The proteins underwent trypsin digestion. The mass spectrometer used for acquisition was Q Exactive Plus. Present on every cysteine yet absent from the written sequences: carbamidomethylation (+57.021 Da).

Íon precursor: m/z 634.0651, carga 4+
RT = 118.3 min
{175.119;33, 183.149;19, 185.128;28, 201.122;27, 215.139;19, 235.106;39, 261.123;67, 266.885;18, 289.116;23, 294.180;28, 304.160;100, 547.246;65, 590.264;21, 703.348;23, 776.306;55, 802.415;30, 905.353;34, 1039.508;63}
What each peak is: y1 +R = 175.119 | y2 +E = 304.160 | y5 +AGD = 547.246 | y7 +ND = 776.306 | y8 +E = 905.353 | b2 +SL = 201.122 | b5 +DHH = 590.264 | b6 +I = 703.348 | b7 +V = 802.415 | internal-LT = 215.139
Putative peptide: SLDHHIVTPLTAMVIENDAGDER (0.90)
Mods: none | Theoretical neutral mass: 2532.2279 Da | Bonds covered: 9 of 22 | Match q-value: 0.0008 | Neutral mass: 2532.231 Da